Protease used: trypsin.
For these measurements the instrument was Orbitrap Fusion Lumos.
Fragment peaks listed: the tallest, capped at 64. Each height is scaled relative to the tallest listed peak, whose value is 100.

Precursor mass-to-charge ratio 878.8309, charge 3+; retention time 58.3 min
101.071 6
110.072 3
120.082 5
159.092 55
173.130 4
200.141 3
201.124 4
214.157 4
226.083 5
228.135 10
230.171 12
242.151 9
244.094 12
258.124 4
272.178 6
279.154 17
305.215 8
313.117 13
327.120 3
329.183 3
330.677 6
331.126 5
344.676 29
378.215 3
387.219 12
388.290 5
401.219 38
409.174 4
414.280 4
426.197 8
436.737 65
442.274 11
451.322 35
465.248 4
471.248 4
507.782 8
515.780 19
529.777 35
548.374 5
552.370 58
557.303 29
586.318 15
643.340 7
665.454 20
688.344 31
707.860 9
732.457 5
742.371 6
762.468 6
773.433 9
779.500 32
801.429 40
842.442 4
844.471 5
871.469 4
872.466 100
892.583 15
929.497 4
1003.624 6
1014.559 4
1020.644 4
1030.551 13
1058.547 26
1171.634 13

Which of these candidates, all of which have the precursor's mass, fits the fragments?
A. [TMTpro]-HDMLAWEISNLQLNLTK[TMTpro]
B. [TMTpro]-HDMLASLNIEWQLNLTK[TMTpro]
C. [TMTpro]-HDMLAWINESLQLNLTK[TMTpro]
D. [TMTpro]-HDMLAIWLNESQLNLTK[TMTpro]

The answer is C, [TMTpro]-HDMLAWINESLQLNLTK[TMTpro]. Matched fragment ions of the b and y series: 17 for A, 15 for B, 21 for C and 17 for D.

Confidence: very strong, 99%
Fragment matches: 451.322 y1, 552.370 y2, 665.454 y3, 779.500 y4, 892.583 y5, 1020.644 y6, 442.274 b1, 557.303 b2, 279.154 b2(2+), 688.344 b3, 344.676 b3(2+), 801.429 b4, 401.219 b4(2+), 872.466 b5, 436.737 b5(2+), 1058.547 b6, 529.777 b6(2+), 1171.634 b7, 586.318 b7(2+), 643.340 b8(2+), 707.860 b9(2+), 762.468 y4-NH3, 1003.624 y6-NH3, 742.371 b10-H2O(2+), 414.280 a1, 773.433 a4, 844.471 a5, 1030.551 a6, 173.130 internal SL-CO, 200.141 internal IN-CO, 201.124 internal SL, 214.157 internal LQ-CO, 226.083 internal NE-H2O, 228.135 internal IN, 242.151 internal LQ, 244.094 internal NE, 258.124 internal AW, 313.117 internal NES-H2O, 329.183 internal SLQ, 331.126 internal NES, 101.071 Q immonium, 110.072 H immonium, 159.092 W immonium, 305.215 intact tag